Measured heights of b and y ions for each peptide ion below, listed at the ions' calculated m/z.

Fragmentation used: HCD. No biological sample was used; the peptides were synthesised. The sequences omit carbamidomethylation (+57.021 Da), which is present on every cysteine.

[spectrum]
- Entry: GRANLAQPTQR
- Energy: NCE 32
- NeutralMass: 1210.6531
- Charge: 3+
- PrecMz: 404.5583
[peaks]
175.119,140 y1;
214.130,20 b2;
251.143,140 y4^2;
256.651,30 b5^2;
285.167,10 b3;
292.169,20 b6^2;
303.178,50 y2;
399.210,280 b4;
404.225,210 y3;
501.278,1000 y4;
512.294,550 b5;
583.331,390 b6;
629.337,130 y5;
700.374,20 y6;
711.390,60 b7

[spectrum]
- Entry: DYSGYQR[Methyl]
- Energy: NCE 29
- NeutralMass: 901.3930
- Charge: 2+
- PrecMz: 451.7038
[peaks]
189.135,110 y1;
279.098,130 b2;
312.659,20 y5^2;
317.193,70 y2;
366.130,20 b3;
480.257,70 y3;
537.278,300 y4;
624.310,1000 y5

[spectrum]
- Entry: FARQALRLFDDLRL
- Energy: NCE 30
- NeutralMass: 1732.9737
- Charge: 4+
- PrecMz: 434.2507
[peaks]
132.102,10 y1;
219.113,20 b2;
252.140,10 b4^2;
288.203,170 y2;
375.214,10 b3;
401.287,330 y3;
422.251,80 b7^2;
478.793,60 b8^2;
503.272,20 b4;
505.963,140 y12^3;
516.314,110 y4;
524.301,200 y8^2;
529.642,1000 y13^3;
552.327,40 b9^2;
574.310,10 b5;
580.843,60 y9^2;
609.841,80 b10^2;
616.362,40 y10^2;
631.341,60 y5;
667.354,60 b11^2;
680.391,20 y11^2;
778.409,20 y6

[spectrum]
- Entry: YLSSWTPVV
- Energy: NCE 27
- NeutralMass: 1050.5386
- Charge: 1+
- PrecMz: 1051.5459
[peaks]
217.155,60 y2;
277.155,96 b2;
314.207,1000 y3;
364.187,120 b3;
415.255,747 y4;
451.219,84 b4;
601.334,36 y5;
637.298,181 b5;
738.346,843 b6;
775.398,48 y7;
835.398,72 b7;
888.483,12 y8;
934.467,133 b8

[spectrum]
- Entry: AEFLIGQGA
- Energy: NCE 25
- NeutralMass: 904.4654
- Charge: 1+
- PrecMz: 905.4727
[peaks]
201.087,40 b2;
275.135,70 y3;
332.156,60 y4;
348.155,460 b3;
445.241,290 y5;
461.239,1000 b4;
558.325,110 y6;
574.324,530 b5;
631.345,170 b6;
705.393,90 y7;
759.404,250 b7;
816.425,130 b8

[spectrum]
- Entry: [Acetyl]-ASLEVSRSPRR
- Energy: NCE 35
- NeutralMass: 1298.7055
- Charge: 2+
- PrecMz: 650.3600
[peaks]
175.119,1000 y1;
201.087,80 b2;
314.171,150 b3;
336.207,10 y5^2;
428.273,40 y3;
429.257,70 y7^2;
443.214,170 b4;
515.305,40 y4;
563.304,160 b10^2;
593.836,10 y10^2;
785.415,100 b7;
872.447,50 b8;
969.500,30 b9;
1125.601,200 b10

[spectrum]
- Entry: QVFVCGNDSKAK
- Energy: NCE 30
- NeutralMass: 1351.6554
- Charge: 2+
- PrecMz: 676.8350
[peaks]
147.113,110 y1;
218.150,130 y2;
228.134,430 b2;
346.245,20 y3;
375.203,260 b3;
433.277,180 y4;
440.203,190 y8^2;
474.271,60 b4;
489.737,100 y9^2;
548.304,20 y5;
563.271,410 y10^2;
612.806,30 y11^2;
662.347,40 y6;
719.368,460 y7;
879.399,1000 y8;
978.467,480 y9;
1125.536,920 y10